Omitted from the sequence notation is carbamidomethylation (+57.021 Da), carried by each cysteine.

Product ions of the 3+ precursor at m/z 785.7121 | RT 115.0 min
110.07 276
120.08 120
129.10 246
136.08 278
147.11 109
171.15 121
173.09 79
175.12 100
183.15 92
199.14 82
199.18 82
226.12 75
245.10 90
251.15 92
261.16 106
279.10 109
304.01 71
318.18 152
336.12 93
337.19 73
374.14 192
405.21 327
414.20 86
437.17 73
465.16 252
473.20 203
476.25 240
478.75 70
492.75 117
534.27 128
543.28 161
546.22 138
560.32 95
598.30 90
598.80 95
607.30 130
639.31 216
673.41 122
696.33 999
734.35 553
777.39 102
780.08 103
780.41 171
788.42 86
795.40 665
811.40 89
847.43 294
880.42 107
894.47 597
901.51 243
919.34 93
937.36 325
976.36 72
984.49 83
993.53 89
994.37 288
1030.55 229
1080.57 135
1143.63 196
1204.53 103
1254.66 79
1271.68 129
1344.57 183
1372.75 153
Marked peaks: y1-H2O = 129.10; imm Y = 136.08; y1 = 147.11; internal VV-CO = 171.15; internal VV = 199.14; internal PM[Oxidation] = 245.10; y2 = 261.16; b2 = 279.10; y3 = 318.18; b3 = 336.12; internal EPM[Oxidation] = 374.14; y4 = 405.21; a4 = 437.17; b4 = 465.16; internal PM[Oxidation]EV = 473.20; y5 = 476.25; y6 = 639.31; y7 = 696.33; y8-H2O = 777.39; y8 = 795.40; y9 = 894.47; b8 = 937.36; b9-H2O = 976.36; y10 = 993.53; b9 = 994.37; y11 = 1080.57; b11 = 1204.53; b13-H2O = 1344.57
Match: YDGEPM[Oxidation]EVGPLASVVVGYASGNK
Certainty: 99%
Elemental formula: C103H159N25O36S
Error: +1.9 ppm
Matched intensity: 57%
Bonds covered: 17 of 22
Neutral mass: 2354.114 Da
Order taken from the database: Y1-D2, P5-V8, P10-L11

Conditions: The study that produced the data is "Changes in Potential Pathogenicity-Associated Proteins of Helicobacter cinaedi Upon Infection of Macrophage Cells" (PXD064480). Biological source: Helicobacter cinaedi CCUG 18818 = ATCC BAA-847. Recorded for this sample: strain: ATCC BAA-847. For digestion, trypsin was used. Analysis was carried out on Q Exactive HF.